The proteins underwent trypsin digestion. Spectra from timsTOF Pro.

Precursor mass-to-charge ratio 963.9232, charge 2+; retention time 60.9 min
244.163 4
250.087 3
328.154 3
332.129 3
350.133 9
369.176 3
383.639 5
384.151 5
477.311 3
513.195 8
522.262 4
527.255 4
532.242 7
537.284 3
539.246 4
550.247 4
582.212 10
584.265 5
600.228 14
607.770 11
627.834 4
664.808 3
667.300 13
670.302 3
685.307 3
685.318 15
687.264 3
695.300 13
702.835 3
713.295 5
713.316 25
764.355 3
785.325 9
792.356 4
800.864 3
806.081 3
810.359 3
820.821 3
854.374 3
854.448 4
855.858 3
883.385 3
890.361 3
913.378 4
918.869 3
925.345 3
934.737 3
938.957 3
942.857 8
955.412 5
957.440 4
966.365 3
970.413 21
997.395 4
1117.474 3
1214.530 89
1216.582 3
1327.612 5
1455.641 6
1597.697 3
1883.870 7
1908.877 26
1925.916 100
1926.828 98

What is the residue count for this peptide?
Its length is 17 residues.

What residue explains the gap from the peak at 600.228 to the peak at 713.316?
Gap 113.088: leucine or isoleucine (L/I), residue mass 113.084.

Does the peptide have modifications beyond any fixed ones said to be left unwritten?
No modifications to list.

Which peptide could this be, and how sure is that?
* YYGESLPFGQDSYSDAK: 0.99

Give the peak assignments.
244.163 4 ?
250.087 3 ?
328.154 3 ?
332.129 3 ?
350.133 9 internal YGE
369.176 3 ?
383.639 5 ?
384.151 5 b3
477.311 3 ?
513.195 8 b4
522.262 4 ?
527.255 4 ?
532.242 7 ?
537.284 3 ?
539.246 4 ?
550.247 4 y10-H2O++
582.212 10 b5-H2O
584.265 5 ?
600.228 14 b5
607.770 11 y11++
627.834 4 ?
664.808 3 ?
667.300 13 ?
670.302 3 y6
685.307 3 ?
685.318 15 a6
687.264 3 ?
695.300 13 b6-H2O
702.835 3 ?
713.295 5 ?
713.316 25 b6
764.355 3 ?
785.325 9 y7
792.356 4 b7-H2O
800.864 3 y15++
806.081 3 ?
810.359 3 b7
820.821 3 ?
854.374 3 ?
854.448 4 ?
855.858 3 ?
883.385 3 ?
890.361 3 ?
913.378 4 y8
918.869 3 ?
925.345 3 ?
934.737 3 ?
938.957 3 ?
942.857 8 ?
955.412 5 p-NH3++
957.440 4 b8
966.365 3 ?
970.413 21 y9
997.395 4 ?
1117.474 3 y10
1214.530 89 y11
1216.582 3 ?
1327.612 5 y12
1455.641 6 ?
1597.697 3 ?
1883.870 7 ?
1908.877 26 ?
1925.916 100 ?
1926.828 98 p

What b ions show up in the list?
b3, b4, b5, b6, b7 and b8.

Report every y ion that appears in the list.
y6, y7, y8, y9, y10, y11, y12 and y15.

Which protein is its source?
Lysosomal Pro-X carboxypeptidase isoform X1 (prcp, A0ABM3DMQ5, Salmo salar), residues 130 to 146 (shared; other genes: 1).

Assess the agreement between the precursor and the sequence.
The theoretical m/z is 963.9232, which gives an error of 0.0 ppm.